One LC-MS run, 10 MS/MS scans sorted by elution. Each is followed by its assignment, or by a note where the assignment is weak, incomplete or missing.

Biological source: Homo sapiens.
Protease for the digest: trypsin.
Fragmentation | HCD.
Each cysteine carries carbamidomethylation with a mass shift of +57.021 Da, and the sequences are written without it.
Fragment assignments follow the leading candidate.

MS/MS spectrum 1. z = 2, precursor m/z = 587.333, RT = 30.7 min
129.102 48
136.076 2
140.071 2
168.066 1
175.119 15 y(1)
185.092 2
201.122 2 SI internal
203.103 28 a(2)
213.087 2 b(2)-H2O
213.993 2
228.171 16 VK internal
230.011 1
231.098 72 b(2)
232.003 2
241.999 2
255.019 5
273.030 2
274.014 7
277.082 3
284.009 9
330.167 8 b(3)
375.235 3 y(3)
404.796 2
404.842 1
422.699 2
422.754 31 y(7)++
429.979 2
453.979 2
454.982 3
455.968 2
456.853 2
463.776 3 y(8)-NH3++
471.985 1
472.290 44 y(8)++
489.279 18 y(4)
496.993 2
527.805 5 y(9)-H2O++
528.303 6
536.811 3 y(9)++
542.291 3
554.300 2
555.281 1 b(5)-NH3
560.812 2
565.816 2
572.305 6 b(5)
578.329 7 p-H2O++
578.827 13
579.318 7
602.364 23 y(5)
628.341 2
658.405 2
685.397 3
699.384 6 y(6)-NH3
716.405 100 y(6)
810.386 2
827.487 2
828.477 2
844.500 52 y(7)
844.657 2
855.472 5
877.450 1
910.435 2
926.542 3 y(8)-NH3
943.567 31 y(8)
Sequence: TEVKNLNSIR (prob. 0.99)
Chemical formula: C49H88N16O17
Cleavages seen: 8 of 9
Measured neutral mass: 1172.651 Da
Residues the ladder does not order: S8-I9

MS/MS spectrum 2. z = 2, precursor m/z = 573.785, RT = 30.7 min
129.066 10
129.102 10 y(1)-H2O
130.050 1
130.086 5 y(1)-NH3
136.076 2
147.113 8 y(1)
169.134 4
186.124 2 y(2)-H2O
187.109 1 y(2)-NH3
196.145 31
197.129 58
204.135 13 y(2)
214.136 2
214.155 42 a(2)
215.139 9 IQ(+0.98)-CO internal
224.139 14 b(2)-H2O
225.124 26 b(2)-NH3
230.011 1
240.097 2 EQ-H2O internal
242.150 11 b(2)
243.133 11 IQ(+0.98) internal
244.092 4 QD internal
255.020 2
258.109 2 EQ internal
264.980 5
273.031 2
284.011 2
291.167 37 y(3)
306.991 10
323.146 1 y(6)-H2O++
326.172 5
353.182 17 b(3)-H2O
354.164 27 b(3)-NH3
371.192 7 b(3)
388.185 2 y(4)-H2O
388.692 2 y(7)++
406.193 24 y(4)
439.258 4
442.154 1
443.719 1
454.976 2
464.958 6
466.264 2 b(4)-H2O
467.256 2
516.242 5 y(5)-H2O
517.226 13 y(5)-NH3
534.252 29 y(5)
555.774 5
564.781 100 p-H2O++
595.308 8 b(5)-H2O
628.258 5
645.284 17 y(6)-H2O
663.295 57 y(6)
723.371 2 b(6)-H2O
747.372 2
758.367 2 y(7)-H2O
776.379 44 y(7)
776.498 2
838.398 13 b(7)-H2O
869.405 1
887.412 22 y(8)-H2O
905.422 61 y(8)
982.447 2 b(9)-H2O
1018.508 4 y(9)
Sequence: QIQ(+0.98)LEQDSGK (prob. 0.99)
Chemical formula: C47H79N13O20
Cleavages seen: 9 of 9
Measured neutral mass: 1145.555 Da
Residues the ladder does not order: none

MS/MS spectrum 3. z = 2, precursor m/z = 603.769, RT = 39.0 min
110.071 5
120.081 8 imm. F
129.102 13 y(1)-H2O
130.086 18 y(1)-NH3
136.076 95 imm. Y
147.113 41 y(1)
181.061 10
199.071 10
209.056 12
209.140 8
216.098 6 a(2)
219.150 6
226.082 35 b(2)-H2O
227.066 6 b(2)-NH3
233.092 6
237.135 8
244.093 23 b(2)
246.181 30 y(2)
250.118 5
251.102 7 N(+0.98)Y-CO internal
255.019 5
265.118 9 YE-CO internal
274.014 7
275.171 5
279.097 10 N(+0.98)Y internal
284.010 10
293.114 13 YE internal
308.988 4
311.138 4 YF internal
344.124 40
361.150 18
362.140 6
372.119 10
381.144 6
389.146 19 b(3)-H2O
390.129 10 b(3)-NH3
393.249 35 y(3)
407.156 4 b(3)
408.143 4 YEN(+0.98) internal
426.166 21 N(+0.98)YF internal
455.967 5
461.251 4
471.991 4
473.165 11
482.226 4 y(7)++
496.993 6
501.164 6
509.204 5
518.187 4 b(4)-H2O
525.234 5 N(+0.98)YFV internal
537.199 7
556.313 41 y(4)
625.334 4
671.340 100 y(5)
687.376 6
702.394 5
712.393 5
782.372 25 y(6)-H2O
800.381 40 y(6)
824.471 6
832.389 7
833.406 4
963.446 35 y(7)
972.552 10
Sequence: ENYEN(+0.98)YFVK (prob. 0.99)
Chemical formula: C56H75N11O19
Cleavages seen: 7 of 8
Measured neutral mass: 1205.523 Da
Residues the ladder does not order: E1-N2

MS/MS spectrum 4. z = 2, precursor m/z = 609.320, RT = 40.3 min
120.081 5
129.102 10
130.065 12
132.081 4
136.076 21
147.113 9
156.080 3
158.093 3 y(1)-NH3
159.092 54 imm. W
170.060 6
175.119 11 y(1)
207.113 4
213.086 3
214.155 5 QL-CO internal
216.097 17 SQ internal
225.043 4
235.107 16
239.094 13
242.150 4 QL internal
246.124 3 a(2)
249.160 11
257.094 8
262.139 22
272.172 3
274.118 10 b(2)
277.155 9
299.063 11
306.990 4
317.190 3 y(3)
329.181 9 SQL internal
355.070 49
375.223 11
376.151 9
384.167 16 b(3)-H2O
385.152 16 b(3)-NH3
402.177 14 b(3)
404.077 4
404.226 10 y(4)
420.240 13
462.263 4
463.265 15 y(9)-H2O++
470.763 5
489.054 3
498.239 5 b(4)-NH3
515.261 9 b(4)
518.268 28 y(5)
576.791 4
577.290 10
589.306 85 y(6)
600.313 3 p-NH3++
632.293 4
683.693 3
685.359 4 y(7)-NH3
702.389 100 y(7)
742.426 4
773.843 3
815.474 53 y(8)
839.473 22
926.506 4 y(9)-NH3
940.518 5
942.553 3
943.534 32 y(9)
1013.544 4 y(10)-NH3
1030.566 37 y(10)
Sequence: WSQLLANSAAR at M+1 (prob. 0.90)
Chemical formula: C53H85N17O16
Cleavages seen: 9 of 10
Measured neutral mass: 1216.625 Da (M+1 peak)
Residues the ladder does not order: none

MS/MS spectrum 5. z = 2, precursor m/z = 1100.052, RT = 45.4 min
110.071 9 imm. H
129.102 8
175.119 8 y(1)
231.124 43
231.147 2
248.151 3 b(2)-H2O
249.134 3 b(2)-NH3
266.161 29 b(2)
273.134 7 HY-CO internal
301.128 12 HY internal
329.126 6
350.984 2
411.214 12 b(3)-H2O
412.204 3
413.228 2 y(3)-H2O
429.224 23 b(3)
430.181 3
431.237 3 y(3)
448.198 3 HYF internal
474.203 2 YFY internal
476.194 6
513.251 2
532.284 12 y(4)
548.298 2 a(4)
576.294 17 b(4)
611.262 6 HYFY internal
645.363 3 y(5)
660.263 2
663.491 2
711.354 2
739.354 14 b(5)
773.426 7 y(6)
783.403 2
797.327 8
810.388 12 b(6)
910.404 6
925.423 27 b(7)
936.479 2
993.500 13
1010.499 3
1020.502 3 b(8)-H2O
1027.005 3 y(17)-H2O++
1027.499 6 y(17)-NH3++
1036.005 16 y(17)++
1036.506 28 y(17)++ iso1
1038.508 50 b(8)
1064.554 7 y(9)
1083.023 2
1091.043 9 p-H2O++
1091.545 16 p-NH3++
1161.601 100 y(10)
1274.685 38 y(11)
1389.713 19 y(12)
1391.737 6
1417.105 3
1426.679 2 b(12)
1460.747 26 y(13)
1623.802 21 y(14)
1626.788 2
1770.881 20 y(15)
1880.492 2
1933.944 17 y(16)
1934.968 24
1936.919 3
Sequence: KHYFYADLPAGYQITQQR (prob. 0.99)
Chemical formula: C102H147N27O28
Cleavages seen: 14 of 17
Measured neutral mass: 2198.089 Da
Residues the ladder does not order: A10-Y12

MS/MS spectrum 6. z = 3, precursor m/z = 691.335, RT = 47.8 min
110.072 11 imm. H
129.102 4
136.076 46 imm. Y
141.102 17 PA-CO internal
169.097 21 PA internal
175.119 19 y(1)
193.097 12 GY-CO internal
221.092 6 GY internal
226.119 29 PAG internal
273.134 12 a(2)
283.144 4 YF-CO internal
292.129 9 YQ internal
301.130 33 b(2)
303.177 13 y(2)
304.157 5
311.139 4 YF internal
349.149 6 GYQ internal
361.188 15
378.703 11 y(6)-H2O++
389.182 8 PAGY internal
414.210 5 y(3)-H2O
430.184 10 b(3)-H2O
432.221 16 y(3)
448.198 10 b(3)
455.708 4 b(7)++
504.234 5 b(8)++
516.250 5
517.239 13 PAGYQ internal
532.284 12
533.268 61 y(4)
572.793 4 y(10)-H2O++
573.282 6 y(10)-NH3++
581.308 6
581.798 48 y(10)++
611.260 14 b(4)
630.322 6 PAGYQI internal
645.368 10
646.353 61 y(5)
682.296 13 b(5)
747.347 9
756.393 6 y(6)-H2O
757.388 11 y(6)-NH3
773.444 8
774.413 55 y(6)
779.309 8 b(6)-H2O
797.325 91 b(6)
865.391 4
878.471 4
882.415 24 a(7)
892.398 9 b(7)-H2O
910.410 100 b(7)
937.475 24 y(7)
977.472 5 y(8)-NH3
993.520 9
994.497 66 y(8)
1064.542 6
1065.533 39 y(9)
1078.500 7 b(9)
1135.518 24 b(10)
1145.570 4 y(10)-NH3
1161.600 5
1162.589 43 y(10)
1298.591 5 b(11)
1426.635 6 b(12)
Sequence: HYFYADLPAGYQITQ(+0.98)QR (prob. 0.80); HYFYADLPAGYQITQQ(+0.98)R (prob. 0.15)
Measured neutral mass: 2070.983 Da

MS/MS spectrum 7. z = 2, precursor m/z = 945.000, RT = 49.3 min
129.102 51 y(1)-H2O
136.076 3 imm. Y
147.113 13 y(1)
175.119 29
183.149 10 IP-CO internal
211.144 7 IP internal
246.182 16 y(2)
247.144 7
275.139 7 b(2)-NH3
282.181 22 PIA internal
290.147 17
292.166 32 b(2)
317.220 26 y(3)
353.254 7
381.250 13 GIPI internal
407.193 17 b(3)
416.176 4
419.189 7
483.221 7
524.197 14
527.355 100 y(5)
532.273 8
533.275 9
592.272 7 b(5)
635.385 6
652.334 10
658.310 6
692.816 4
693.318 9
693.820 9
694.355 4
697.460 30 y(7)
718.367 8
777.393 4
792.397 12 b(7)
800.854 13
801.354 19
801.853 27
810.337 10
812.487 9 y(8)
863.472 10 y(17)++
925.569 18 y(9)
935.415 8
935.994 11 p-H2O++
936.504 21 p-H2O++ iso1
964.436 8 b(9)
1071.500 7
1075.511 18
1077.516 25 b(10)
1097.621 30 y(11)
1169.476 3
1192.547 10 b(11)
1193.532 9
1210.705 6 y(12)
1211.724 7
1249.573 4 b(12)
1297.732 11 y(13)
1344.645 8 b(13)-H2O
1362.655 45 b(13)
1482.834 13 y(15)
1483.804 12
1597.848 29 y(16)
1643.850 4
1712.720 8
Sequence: YKN(+0.98)GQSLGDLDGIPIAVK (prob. 0.98)
Chemical formula: C84H137N21O28
Cleavages seen: 14 of 17
Measured neutral mass: 1887.985 Da
Residues the ladder does not order: G4-Q5, G8-D9, P14-I15

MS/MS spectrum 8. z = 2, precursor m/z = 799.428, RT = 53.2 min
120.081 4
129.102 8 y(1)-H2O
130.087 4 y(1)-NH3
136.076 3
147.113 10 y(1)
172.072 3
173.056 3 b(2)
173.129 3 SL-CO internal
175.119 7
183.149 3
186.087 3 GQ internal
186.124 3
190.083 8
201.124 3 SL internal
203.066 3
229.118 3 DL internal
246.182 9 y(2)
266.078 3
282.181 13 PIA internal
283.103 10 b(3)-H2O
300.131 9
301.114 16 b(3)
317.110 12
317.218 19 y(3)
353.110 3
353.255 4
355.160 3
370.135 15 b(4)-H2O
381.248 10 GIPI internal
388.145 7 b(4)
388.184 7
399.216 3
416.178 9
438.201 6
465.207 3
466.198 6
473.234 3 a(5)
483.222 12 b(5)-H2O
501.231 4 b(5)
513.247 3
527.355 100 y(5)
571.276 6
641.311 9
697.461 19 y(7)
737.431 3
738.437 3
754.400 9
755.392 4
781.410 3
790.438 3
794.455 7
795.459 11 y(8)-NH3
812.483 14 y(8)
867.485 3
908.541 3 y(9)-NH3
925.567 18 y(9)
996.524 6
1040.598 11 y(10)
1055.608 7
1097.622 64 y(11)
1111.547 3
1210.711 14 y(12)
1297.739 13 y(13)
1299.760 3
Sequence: N(+0.98)GQSLGDLDGIPIAVK (prob. 0.95)
Chemical formula: C69H116N18O25
Cleavages seen: 12 of 15
Measured neutral mass: 1596.841 Da
Residues the ladder does not order: N1-G2, G10-I11, P12-I13

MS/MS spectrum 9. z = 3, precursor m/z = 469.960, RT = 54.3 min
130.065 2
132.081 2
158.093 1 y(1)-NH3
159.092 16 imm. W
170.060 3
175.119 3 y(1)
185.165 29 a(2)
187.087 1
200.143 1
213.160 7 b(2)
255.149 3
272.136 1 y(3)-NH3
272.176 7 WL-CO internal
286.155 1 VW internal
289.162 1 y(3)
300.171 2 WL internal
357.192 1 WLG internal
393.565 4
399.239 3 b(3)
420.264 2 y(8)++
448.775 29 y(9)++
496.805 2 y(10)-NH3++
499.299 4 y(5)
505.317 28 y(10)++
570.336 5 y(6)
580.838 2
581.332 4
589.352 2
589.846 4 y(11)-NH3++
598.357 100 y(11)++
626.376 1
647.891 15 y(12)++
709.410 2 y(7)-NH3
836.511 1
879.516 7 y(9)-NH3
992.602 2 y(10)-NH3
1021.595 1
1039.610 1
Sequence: LVWLGLRAPLGGR (prob. 0.90)
Chemical formula: C66H110N20O14
Cleavages seen: 9 of 12
Measured neutral mass: 1406.858 Da
Residues the ladder does not order: L6-R7, P9-L10

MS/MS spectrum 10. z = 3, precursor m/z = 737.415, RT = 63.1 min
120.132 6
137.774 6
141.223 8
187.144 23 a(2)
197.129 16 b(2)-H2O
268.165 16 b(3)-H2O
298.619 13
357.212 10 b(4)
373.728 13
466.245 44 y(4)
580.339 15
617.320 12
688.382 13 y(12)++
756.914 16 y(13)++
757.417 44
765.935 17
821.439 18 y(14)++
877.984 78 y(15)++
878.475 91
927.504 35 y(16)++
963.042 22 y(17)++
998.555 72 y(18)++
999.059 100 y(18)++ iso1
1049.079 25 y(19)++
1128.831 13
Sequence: ITAAVIEHLERLALVDFGSR (prob. 0.90)
Chemical formula: C99H164N28O29
Cleavages seen: 9 of 19
Measured neutral mass: 2209.223 Da
Residues the ladder does not order: L9-D16, F17-R20